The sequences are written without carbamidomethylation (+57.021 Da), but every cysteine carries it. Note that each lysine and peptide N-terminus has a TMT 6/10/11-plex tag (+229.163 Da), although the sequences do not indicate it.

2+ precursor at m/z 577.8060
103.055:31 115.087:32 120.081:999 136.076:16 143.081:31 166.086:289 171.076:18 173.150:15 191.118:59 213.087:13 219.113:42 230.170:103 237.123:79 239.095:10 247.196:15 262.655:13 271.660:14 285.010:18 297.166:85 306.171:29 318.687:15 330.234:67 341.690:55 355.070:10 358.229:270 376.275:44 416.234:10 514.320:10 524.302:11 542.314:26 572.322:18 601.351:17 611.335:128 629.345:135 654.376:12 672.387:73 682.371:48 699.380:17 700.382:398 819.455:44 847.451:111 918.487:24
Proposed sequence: QPSSAFAAF
How sure: 99%
Chemical formula: C51[13C]4H80N11[15N]O15; Matched intensity: 85%; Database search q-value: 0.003; Protein's organism: Homo sapiens; Order not fixed by the main ion series: P2-S3
Explained peaks: int(AA-CO) 115.087; imm. F 120.081; int(AA) 143.081; y1 166.086; y2-H2O 219.113; whole tag 230.170; y2 237.123; a1 330.234; b1 358.229; a3 514.320; b3-H2O 524.302; b3 542.314; a4 601.351; b4-H2O 611.335; b4 629.345; a5 672.387; b5-H2O 682.371; b5 700.382; a6 819.455; b6 847.451; b7 918.487

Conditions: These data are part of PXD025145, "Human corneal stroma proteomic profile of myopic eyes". The sample was prepared from Homo sapiens. The sample: run type: fraction series; material: corneal stroma tissue (surgical lenticule); clinical group: myopia; tmt channels: low myopia (3 pools) and high myopia (3 pools); fraction: fraction 8. The digesting enzyme was trypsin. The instrument in this experiment was Q Exactive; ions were fragmented by HCD.